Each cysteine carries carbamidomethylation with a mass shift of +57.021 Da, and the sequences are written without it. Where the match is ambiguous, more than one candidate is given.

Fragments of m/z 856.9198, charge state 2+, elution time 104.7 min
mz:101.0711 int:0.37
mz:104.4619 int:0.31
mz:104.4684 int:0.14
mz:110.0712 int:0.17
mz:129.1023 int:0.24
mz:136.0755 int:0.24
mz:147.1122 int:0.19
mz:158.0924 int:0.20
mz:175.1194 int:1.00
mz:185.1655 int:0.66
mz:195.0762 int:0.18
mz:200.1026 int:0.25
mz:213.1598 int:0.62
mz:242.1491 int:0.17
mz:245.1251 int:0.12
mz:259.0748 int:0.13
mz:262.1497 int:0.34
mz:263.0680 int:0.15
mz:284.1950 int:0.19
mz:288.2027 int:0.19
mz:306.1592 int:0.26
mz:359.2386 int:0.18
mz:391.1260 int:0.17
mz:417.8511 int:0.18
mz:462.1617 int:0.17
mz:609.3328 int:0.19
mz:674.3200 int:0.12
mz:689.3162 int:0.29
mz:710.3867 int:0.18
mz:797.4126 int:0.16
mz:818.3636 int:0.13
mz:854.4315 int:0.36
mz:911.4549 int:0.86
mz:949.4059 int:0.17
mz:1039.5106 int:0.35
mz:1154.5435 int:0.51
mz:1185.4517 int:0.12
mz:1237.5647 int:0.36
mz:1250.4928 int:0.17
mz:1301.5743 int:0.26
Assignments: y_1+ +R = 175.1194; y_2+ +L = 288.2027; y_3+ +A = 359.2386; y_5+ +SY = 609.3328; y_6+ +T = 710.3867; y_7+ +S = 797.4126; y_8+ +G = 854.4315; y_9+ +G = 911.4549; y_10+ +Q = 1039.5106; y_11+ +D = 1154.5435; y_12+ +M[Oxidation] = 1301.5743; b_2+ +VL = 213.1598; b_3+ +A = 284.1950; b_6+ +QM[Oxidation]D = 674.3200; y_1-NH3+ = 158.0924; a_2+ = 185.1655; internal AQ = 200.1026; internal M[Oxidation]D = 263.0680; internal QM[Oxidation]D = 391.1260; internal AQM[Oxidation]D = 462.1617; imm. Q = 101.0711; imm. Y = 136.0755
Putative peptide: VLAQM[Oxidation]DQGGSTSYALR
Estimated confidence: 99%
Runners-up: none close
Modifications: oxidation on M5
Elemental formula: C71H117N21O26S
Calculated monoisotopic mass: 1711.8199 Da
Matched intensity: 67%
Bonds covered: 13 of 15
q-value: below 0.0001
Protein's organism: Bordetella bronchiseptica
Order not shown by the fragments: V1-L2, S12-Y13

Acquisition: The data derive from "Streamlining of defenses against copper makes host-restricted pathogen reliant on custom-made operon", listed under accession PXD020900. The sample material stems from Bordetella bronchiseptica. Conditions of this sample: material: cells; medium: Stainer-Scholte medium. The digestion used trypsin. Run on Q Exactive.